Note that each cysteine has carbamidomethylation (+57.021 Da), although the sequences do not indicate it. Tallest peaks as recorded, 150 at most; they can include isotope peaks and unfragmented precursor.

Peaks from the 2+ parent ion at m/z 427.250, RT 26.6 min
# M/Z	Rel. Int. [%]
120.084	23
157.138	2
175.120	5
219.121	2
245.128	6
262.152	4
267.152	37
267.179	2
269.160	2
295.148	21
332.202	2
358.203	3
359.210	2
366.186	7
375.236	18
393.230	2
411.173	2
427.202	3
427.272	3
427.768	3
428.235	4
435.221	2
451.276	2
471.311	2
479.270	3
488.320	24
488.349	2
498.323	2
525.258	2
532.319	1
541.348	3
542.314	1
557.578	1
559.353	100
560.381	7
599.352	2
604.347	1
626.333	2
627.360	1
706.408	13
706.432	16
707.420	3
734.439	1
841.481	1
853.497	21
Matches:
#1 FFALISR, probability 99%
Mods: none | Share of listed intensity explained: 81% | Bonds covered: 6 of 6 | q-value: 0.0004 | Neutral mass: 852.485 Da | Stretches of unproven order: none
Peak identities:
175.120 y1
262.152 y2
375.236 y3
488.320 y4
559.353 y5
706.432 y6
295.148 b2
366.186 b3
479.270 b4
245.128 y2-NH3
358.203 y3-NH3
541.348 y5-H2O
267.152 a2
451.276 a4
853.497 precursor
332.202 int(FAL)
120.084 imm. F

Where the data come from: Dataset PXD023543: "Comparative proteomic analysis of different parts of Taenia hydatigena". Taxon: Taenia hydatigena. Cyst parts ground in liquid nitrogen with protease inhibitors, centrifuged, filtered; SDS-PAGE, gel bands in-gel digested; nanoLC-MS/MS on LTQ Orbitrap Velos, DDA top 8, HCD; Mascot search against Taenia solium database, iBAQ label-free quantification. Peptides were generated by digestion with trypsin.